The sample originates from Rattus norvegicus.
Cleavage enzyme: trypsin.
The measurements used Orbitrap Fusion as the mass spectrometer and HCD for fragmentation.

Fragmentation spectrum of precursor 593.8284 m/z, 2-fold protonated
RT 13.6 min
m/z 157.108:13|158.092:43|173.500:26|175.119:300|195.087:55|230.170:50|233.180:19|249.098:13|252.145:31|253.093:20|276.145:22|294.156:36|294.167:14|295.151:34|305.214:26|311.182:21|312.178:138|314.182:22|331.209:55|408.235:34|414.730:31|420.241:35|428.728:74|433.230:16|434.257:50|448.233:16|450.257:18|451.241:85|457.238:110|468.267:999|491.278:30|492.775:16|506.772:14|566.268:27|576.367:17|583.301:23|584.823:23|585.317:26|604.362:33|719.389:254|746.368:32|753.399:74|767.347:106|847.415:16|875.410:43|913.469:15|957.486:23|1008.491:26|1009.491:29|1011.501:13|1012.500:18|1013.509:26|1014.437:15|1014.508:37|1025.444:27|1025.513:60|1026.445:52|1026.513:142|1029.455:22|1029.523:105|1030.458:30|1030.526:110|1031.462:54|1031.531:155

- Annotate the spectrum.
  157.11: y1-H2O
158.09: y1-NH3
175.12: y1
195.09: int HG
253.09: int DH
294.16: int HGV
305.21: cleaved tag
314.18: y3-NH3
331.21: y3
428.73: b5 2+
434.26: b1
448.23: b6-H2O 2+
450.26: y4-H2O
451.24: y4-NH3
457.24: b6 2+
468.27: y4
491.28: b2
506.77: b7 2+
566.27: y5-NH3
576.37: a3
584.82: precursor-H2O 2+
585.32: precursor-NH3 2+
604.36: b3
719.39: b4
753.40: y7
913.47: b6

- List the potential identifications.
  #1 [TMTpro]-EGIDHGVR, 0.99

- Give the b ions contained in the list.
  b1, b2, b3, b4, b5, b6 and b7.